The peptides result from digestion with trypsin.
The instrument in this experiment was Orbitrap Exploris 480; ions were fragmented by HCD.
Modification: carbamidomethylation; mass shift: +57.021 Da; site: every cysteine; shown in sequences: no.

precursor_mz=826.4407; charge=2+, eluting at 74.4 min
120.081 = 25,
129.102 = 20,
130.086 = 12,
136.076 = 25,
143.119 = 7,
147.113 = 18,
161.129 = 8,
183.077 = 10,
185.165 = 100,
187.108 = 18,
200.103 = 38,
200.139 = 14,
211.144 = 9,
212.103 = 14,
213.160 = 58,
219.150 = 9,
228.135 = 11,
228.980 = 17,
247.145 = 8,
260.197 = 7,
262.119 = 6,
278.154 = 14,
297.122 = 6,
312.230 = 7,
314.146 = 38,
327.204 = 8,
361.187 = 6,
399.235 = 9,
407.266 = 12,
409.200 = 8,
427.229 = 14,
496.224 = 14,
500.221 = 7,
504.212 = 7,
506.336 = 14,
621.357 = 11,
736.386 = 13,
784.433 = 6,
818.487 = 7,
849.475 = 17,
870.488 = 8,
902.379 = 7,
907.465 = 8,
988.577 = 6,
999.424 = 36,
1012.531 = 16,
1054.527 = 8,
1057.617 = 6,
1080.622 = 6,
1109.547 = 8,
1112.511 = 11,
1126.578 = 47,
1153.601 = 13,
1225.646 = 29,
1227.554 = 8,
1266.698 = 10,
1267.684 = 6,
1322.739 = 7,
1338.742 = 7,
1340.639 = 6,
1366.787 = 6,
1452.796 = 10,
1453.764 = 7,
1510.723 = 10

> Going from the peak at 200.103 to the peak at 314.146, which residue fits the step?
The observed gap, 114.043, agrees with the residue mass of asparagine (N), 114.043.

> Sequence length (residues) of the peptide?
14 residues in total.

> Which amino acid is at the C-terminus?
K, that is, lysine.

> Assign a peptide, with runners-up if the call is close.
AQNLVNYIDEVFVK
Confidence: 99%

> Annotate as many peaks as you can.
120.081: F immonium, 129.102: y1-H2O, 130.086: y1-NH3, 136.076: Y immonium, 147.113: y1, 183.077: b2-NH3, 200.103: b2, 297.122: b3-NH3, 314.146: b3, 327.204: int NLV, 399.235: a4, 427.229: b4, 621.357: y5, 736.386: y6, 849.475: y7, 1012.531: y8, 1109.547: y9-NH3, 1126.578: y9, 1225.646: y10, 1338.742: y11
Likely interfering peptide: VIVFNLSGHGLLDLPNYESMMK [z=3] - 213.160: b2, 278.154: y2, 312.230: b3, 496.224: y4, 902.379: y7, 999.424: y8, 1112.511: y9, 1510.723: y13